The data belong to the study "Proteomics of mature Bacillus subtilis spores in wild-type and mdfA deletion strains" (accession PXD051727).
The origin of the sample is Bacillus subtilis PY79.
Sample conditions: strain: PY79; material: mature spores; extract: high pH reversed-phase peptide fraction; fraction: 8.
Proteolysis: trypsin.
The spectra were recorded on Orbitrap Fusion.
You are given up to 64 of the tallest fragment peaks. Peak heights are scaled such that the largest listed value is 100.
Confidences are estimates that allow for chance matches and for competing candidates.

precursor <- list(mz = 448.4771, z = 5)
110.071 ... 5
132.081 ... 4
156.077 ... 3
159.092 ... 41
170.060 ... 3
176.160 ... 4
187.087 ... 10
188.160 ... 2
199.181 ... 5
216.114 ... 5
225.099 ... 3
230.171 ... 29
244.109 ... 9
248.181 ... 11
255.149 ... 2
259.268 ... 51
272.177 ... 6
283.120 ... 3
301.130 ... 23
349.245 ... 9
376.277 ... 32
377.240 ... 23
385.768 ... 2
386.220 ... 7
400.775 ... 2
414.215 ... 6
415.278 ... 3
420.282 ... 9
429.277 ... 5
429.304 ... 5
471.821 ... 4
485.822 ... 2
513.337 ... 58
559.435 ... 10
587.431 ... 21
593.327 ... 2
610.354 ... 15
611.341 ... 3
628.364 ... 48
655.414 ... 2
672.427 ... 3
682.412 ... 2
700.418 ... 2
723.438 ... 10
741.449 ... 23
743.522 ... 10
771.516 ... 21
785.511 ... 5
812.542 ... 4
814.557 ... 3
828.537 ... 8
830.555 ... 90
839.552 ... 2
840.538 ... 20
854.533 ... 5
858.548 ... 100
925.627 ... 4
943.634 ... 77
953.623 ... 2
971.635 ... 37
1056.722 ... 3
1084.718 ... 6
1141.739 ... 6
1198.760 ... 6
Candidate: (+229.16)-K(+229.16)PSSILGGWIIN(+0.98)HK(+229.16) (confidence 99%)
Modifications: a TMT 6/10/11-plex tag on the N-terminus, a TMT 6/10/11-plex tag on K1, deamidation on N12 and a TMT 6/10/11-plex tag on K14 | Formula: C96[13C]12H175N22[15N]3O25 | Stretches of unproven order: P2-S3
Assignments:
- imm. H, 110.071
- imm. W, 159.092
- internal GW-CO, 216.114
- cleaved tag, 230.171
- internal GW, 244.109
- internal GGW, 301.130
- y1, 376.277
- internal LGGW, 414.215
- y2, 513.337
- a1, 559.435
- b1, 587.431
- y3-H2O, 610.354
- y3-NH3, 611.341
- y3, 628.364
- y4-H2O, 723.438
- y4, 741.449
- a3, 743.522
- b3, 771.516
- a4, 830.555
- b4-H2O, 840.538
- y5, 854.533
- b4, 858.548
- a5, 943.634
- b5-H2O, 953.623
- b5, 971.635
- a6, 1056.722
- b6, 1084.718
- b7, 1141.739
- b8, 1198.760